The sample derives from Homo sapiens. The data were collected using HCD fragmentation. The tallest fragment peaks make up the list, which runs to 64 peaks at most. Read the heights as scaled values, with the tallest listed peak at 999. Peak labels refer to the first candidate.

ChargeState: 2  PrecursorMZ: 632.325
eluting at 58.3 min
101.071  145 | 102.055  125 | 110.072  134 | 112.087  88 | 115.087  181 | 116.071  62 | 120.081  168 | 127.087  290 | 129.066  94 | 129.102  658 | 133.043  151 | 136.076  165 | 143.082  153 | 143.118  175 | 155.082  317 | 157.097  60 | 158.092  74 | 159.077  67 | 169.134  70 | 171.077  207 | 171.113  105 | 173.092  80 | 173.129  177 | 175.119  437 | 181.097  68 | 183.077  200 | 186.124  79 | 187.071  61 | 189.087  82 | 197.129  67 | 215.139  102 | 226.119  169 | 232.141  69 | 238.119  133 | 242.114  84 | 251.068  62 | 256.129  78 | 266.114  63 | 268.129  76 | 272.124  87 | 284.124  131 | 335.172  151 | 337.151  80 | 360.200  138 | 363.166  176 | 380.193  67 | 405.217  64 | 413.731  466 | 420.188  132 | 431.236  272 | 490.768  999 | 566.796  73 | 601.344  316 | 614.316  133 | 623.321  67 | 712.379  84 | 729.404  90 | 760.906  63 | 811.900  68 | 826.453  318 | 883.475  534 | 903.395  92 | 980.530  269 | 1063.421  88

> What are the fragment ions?
175.119 → y1+ +R
360.200 → y3+ +GQ
431.236 → y4+ +A
601.344 → y6+ +GL
729.404 → y7+ +Q
826.453 → y8+ +P
413.731 → y8++
883.475 → y9+ +G
980.530 → y10+ +P
490.768 → y10++
187.071 → b2+ +EG
284.124 → b3+ +P
158.092 → y1-NH3+
712.379 → y7-NH3+
405.217 → y8-NH3++
266.114 → b3-H2O+
363.166 → b4-H2O+
420.188 → b5-H2O+
102.055 → a1+
159.077 → a2+
256.129 → a3+
623.321 → precursor-H2O++
127.087 → internal GP-CO
129.066 → internal AG
143.118 → internal GL-CO
155.082 → internal GP
171.113 → internal GL
226.119 → internal PQ
380.193 → internal PGPQ
101.071 → Q immonium
112.087 → R-NH3 immonium

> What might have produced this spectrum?
EGPPGPQGLAGQR - 0.99

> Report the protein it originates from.
Collagen alpha-1(II) chain (COL2A1, P02458), residues 968 to 980.

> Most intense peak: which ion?
What appears at m/z 490.768 is y10++, namely the last 10 residues (PGPQGLAGQR), charge 2+.

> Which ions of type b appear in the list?
b2 and b3.